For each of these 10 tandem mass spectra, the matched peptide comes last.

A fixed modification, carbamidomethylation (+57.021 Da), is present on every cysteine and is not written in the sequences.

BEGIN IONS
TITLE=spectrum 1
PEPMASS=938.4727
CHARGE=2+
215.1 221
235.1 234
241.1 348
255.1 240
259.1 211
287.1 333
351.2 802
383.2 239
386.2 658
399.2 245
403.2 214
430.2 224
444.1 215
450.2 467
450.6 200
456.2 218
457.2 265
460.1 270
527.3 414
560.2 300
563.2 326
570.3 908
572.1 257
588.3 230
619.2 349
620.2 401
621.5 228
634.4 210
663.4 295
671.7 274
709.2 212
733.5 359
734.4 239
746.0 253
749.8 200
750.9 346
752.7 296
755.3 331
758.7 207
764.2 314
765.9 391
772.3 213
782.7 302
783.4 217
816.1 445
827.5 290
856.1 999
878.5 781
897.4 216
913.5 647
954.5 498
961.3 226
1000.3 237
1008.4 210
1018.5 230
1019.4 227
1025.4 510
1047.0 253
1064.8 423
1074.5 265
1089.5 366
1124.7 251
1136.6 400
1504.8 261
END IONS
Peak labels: 351.2: y_3+ | 450.2: y_4+ | 563.2: y_5+ | 634.4: y_6+ | 733.5: y_7+ | 1018.5: y_10+ | 1089.5: y_11+ | 1504.8: y_15+ | 259.1: b_2+ | 588.3: b_5+ | 241.1: b_2-H2O+ | 570.3: b_5-H2O+ | 897.4: b_9-H2O+
Candidates, best first:
#1 EEIESAQAGDIVAIVGM[+15.9949]K	99%
Modified residues: oxidation on M17 | Protein match: Elongation factor G 2 (fusA2, Q10W80) | Neutral mass: 1874.931 Da | Residues the ladder does not order: E4-S5, A6-Q7, G9-I11, G16-K18

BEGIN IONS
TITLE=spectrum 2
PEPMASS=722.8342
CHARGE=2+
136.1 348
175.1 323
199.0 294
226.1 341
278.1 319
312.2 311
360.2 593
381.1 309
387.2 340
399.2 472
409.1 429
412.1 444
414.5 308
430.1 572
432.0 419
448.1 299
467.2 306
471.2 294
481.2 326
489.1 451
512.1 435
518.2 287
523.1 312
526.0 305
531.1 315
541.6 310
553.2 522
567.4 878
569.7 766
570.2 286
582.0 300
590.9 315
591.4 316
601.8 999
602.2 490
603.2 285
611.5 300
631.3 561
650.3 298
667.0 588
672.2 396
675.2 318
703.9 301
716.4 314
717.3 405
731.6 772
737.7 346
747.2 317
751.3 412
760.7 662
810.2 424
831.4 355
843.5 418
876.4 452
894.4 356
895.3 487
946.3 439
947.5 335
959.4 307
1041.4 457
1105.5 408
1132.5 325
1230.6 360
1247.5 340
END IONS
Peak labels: 175.1: y_1+ | 312.2: y_2+ | 716.4: y_5+ | 831.4: y_6+ | 946.3: y_7+ | 1132.5: y_8+ | 199.0: b_2+ | 481.2: b_4-H2O+ | 471.2: a_4+ | 136.1: Imm-Y | 947.5: y_7+ iso1
Candidates, best first:
#1 TPNWDDIYQHR	90%
Modified residues: none | Protein match: Glycogen debranching enzyme GlgX (Tery_5016, Q10UZ6) | Neutral mass: 1443.654 Da | Residues the ladder does not order: T1-P2, I7-Q9

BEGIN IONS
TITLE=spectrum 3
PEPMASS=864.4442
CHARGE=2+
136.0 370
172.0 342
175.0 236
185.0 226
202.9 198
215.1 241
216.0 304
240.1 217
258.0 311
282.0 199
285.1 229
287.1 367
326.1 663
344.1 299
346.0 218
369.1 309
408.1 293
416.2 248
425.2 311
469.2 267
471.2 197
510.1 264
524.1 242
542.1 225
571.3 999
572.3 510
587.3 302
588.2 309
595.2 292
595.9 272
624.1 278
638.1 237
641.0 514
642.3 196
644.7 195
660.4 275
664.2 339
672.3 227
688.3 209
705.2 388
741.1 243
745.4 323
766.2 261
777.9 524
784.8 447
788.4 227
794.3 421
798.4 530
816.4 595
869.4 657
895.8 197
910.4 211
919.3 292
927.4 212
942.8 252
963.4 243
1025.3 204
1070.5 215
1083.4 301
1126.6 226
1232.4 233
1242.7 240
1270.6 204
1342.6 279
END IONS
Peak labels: 571.3: y_5+ | 798.4: y_7+ | 869.4: y_8+ | 1126.6: y_10+ | 1342.6: y_12+ | 172.0: b_2+ | 285.1: b_3+ | 369.1: b_4-NH3+ | 469.2: b_5-H2O+
Candidates, best first:
#1 GNITTDEQANLPEVVK	90%
Modified residues: none | Protein match: Ribosomal RNA small subunit methyltransferase G (rsmG, Q10Y54) | Neutral mass: 1726.874 Da | Residues the ladder does not order: G1-N2, T5-D6, E7-Q8, N10-L11, P12-K16

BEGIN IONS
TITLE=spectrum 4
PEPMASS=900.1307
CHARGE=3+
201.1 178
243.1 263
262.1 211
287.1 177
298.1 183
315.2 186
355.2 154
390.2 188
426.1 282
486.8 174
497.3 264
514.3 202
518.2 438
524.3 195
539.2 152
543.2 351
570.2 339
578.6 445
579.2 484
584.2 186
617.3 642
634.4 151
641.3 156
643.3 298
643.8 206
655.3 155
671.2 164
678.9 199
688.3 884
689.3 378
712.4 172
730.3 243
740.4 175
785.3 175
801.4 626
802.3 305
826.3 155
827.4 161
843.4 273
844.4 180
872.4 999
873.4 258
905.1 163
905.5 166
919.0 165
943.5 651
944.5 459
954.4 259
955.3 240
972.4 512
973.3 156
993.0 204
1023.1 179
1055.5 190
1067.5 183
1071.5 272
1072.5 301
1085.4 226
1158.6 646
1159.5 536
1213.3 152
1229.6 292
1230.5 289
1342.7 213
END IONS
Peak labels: 262.1: y_2+ | 390.2: y_3+ | 518.2: y_4+ | 617.3: y_5+ | 688.3: y_6+ | 801.4: y_7+ | 872.4: y_8+ | 943.5: y_9+ | 1071.5: y_10+ | 1158.6: y_11+ | 1229.6: y_12+ | 1342.7: y_13+ | 315.2: b_2+ | 514.3: b_4+ | 730.3: b_6+ | 843.4: b_7+ | 972.4: b_8+ | 1085.4: b_9+ | 678.9: b_12++ | 298.1: b_2-NH3+ | 426.1: b_3-NH3+ | 497.3: b_4-NH3+ | 584.2: b_5-NH3+ | 826.3: b_7-NH3+ | 954.4: b_8-H2O+ | 1067.5: b_9-H2O+ | 905.1: b_17-H2O++ | 287.1: a_2+ | 689.3: y_6+ iso1 | 802.3: y_7+ iso1 | 844.4: b_7+ iso1 | 873.4: y_8+ iso1 | 944.5: y_9+ iso1 | 973.3: b_8+ iso1 | 1159.5: y_11+ iso1
Candidates, best first:
#1 QWQASEIELAEALASQAAIAVQQSR	99%
Modified residues: none | Protein match: histidine kinase (Tery_3155, Q10ZP1) | Neutral mass: 2697.370 Da | Residues the ladder does not order: Q1-W2, Q3-A4, S5-E6, A10-A12, S24-R25

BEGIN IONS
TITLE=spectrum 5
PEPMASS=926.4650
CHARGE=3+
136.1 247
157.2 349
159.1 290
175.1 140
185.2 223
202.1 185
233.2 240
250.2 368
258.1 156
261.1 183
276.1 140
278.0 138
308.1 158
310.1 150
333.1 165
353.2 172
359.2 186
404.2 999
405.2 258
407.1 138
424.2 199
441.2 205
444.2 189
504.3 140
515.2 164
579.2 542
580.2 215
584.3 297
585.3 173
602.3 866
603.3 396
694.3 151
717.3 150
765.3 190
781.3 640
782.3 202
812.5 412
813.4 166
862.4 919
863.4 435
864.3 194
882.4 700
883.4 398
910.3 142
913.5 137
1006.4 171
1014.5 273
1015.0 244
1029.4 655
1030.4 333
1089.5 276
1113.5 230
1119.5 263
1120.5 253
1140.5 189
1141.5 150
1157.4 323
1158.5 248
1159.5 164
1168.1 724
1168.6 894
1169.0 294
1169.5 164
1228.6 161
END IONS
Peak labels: 404.2: y_3+ | 602.3: y_5+ | 765.3: y_6+ | 862.4: y_7+ | 1089.5: y_9+ | 185.2: b_2+ | 353.2: b_4+ | 781.3: b_14++ | 584.3: y_5-H2O+ | 157.2: a_2+ | 424.2: a_5+ | 136.1: Imm-Y | 159.1: Imm-W | 405.2: y_3+ iso1 | 603.3: y_5+ iso1 | 863.4: y_7+ iso1
Candidates, best first:
#1 AIAPVLPHM[+15.9949]AEDIWQNLPYPTPCK	90%
Modified residues: oxidation on M9 | Protein match: Isoleucine--tRNA ligase (ileS, Q10YK7) | Neutral mass: 2776.373 Da | Residues the ladder does not order: A1-I2, A3-P4, V5-W14, N16-L17, P20-T21, P22-K24

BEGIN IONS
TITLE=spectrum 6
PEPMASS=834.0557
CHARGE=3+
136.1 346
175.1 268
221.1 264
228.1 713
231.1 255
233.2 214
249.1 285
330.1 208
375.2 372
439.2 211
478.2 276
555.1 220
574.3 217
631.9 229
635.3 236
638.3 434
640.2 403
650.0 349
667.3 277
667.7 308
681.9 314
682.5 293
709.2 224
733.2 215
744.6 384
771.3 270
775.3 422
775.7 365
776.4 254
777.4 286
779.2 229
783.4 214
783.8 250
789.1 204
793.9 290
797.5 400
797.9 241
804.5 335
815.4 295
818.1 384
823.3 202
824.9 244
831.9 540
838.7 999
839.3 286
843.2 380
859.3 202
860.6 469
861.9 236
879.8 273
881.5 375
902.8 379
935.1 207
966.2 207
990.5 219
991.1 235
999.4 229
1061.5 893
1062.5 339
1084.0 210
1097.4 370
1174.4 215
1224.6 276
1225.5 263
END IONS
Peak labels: 175.1: y_1+ | 478.2: y_4+ | 638.3: y_5+ | 775.3: y_6+ | 990.5: y_8+ | 228.1: b_2+ | 375.2: b_3+ | 744.6: b_6+ | 631.9: b_10++ | 682.5: b_11++
Candidates, best first:
#1 INFLQQQFQDTM[+15.9949]SQHCGVFR	90%
Modified residues: oxidation on M12 | Protein match: Succinate dehydrogenase flavoprotein subunit (Tery_2474, Q111Z1) | Neutral mass: 2499.145 Da | Residues the ladder does not order: I1-N2, L4-Q6, Q7-D10, S13-Q14, G17-F19

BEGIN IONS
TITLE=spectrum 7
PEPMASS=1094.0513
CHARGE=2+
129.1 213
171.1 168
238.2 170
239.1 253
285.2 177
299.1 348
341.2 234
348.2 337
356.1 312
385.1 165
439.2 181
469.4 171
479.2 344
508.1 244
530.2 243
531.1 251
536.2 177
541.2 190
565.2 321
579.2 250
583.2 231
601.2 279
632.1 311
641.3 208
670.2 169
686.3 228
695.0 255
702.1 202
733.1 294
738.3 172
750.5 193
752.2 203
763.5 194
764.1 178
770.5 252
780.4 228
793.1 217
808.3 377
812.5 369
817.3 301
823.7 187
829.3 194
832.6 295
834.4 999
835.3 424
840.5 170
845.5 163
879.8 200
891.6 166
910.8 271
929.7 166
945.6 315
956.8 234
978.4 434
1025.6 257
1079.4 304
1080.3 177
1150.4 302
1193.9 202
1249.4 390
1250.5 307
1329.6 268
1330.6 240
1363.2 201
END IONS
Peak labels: 348.2: y_3+ | 479.2: y_4+ | 834.4: y_7+ | 978.4: y_9+ | 1079.4: y_10+ | 1150.4: y_11+ | 1249.4: y_12+ | 171.1: b_2+ | 129.1: y_1-H2O+ | 808.3: b_8-NH3+ | 835.3: y_7+ iso1 | 1080.3: y_10+ iso1 | 1250.5: y_12+ iso1
Candidates, best first:
#1 VAIINQGEIVATGSPEEMSNK	90%
Modified residues: none | Protein match: ABC transporter related (Tery_2411, Q112E6) | Neutral mass: 2186.088 Da | Residues the ladder does not order: V1-A2, I3-I9, G13-S14, P15-E17, S19-K21

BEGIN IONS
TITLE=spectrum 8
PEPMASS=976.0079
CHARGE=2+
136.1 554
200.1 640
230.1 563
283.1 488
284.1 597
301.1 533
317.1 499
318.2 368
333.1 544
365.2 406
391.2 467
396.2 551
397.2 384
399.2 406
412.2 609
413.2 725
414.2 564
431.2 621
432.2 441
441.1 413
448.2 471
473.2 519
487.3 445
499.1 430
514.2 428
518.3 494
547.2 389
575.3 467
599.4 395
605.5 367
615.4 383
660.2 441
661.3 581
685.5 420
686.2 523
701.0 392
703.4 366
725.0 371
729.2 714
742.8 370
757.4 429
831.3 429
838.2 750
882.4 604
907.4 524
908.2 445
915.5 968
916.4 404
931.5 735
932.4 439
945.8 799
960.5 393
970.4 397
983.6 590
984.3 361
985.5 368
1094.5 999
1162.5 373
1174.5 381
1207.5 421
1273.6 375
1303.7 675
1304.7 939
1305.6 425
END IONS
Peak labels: 317.1: y_3+ | 487.3: y_5+ | 615.4: y_6+ | 729.2: y_7+ | 1303.7: y_11+ | 931.5: b_8+ | 396.2: b_4-H2O+ | 136.1: Imm-Y | 932.4: b_8+ iso1
Candidates, best first:
#1 LAQTAYPWQYNQGILGK	90%
Modified residues: none | Protein match: Monooxygenase, FAD-binding (Tery_4265, Q10WW2) | Neutral mass: 1950.001 Da | Residues the ladder does not order: L1-Y6, P7-W8, Q9-Y10, G13-I14, L15-K17

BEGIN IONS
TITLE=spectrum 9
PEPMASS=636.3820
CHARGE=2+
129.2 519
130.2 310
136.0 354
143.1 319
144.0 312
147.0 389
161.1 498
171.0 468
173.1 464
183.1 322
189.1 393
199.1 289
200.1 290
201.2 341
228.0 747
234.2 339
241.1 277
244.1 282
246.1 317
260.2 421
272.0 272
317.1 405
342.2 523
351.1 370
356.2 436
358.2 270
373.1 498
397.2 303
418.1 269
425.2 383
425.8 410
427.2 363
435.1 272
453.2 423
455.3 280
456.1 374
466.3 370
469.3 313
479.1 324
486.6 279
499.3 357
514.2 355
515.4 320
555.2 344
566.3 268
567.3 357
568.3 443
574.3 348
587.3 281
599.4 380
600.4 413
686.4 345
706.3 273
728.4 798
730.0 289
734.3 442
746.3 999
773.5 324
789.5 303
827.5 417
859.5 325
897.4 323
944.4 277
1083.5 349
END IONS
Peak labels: 147.0: y_1+ | 260.2: y_2+ | 373.1: y_3+ | 599.4: y_5+ | 728.4: y_6+ | 827.5: y_7+ | 1083.5: y_10+ | 189.1: b_2+ | 246.1: b_3+ | 317.1: b_4+ | 171.0: b_2-H2O+ | 228.0: b_3-H2O+ | 427.2: b_5-H2O+ | 161.1: a_2+
Candidates, best first:
#1 TSGAQVEILLLK	99%
Modified residues: none | Protein match: S-adenosylmethionine:tRNA ribosyltransferase-isomerase (queA, Q118B2) | Neutral mass: 1270.749 Da | Residues the ladder does not order: T1-S2

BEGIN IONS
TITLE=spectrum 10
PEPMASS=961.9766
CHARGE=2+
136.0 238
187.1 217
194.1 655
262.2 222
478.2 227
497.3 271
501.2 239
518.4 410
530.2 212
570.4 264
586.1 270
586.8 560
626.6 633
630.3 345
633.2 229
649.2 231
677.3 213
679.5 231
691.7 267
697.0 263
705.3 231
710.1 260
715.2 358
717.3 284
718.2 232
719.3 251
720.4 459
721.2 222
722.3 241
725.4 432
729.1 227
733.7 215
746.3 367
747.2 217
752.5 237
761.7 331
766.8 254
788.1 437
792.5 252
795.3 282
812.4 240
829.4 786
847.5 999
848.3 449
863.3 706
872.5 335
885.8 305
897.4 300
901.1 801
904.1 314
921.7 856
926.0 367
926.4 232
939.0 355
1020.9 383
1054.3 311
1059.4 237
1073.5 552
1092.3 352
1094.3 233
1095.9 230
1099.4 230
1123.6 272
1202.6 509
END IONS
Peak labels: 518.4: y_4+ | 633.2: y_5+ | 746.3: y_6+ | 847.5: y_7+ | 1073.5: y_9+ | 1202.6: y_10+ | 788.1: y_13++ | 478.2: b_4+ | 501.2: y_4-NH3+ | 1059.4: b_9-NH3+ | 747.2: y_6+ iso1 | 848.3: y_7+ iso1
Candidates, best first:
#1 YANENEELITLDSQKR	99%
Modified residues: none | Protein match: Phenylalanine--tRNA ligase beta subunit (pheT, Q113M0) | Neutral mass: 1921.939 Da | Residues the ladder does not order: Y1-N3, N5-E6, S13-R16

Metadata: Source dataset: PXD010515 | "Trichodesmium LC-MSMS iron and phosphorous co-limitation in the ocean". Source organism: Trichodesmium erythraeum IMS101. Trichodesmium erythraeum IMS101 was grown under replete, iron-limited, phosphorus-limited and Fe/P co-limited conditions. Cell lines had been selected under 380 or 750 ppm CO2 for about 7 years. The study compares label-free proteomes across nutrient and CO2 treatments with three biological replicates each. Experimental condition: strain: IMS101. Protease: trypsin. Data acquired on Orbitrap Fusion. Fragments were measured at unit resolution, so match them within 0.5 m/z.